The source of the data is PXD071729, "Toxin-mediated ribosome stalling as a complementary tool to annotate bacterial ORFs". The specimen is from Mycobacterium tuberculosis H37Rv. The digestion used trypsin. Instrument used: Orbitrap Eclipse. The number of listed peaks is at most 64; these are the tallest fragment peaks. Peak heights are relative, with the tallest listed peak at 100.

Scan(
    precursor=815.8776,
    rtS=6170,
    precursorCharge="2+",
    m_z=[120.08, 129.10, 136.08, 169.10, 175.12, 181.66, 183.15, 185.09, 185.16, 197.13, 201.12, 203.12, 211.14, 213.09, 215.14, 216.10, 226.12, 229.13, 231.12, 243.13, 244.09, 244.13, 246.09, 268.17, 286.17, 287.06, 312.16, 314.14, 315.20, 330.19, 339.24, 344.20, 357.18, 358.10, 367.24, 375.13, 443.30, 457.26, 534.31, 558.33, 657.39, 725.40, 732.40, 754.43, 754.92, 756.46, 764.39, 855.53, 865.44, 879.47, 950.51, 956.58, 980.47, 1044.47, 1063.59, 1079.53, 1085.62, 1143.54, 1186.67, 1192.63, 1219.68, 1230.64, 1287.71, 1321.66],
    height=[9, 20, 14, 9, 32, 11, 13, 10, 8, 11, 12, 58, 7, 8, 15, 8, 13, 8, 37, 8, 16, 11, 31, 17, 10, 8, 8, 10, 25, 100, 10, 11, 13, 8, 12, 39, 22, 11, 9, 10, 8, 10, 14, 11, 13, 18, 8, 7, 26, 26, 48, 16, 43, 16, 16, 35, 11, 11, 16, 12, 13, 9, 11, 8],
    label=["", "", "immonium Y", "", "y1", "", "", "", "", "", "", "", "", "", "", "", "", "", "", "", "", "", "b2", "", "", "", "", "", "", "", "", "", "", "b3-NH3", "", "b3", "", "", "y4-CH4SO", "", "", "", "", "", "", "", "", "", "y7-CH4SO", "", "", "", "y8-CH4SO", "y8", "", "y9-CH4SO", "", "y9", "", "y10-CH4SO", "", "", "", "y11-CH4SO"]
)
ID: MNELVDTTEM[Oxidation]YLR - 90%
Mods: oxidation on M10 | Elemental formula: C68H111N17O25S2 | Theoretical neutral mass: 1629.7378 Da | Explained intensity: 26% | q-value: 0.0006 | Observed mass: 1629.741 Da
Apparently also in the isolation window: MVLTTETVVVDKPAK [z=2] - b2 231.12, y3 315.20, b3 344.20, y4 443.30, y5 558.33, y6 657.39, y7 756.46, y8 855.53, y9 956.58, y10 1085.62, y11 1186.67, y12 1287.71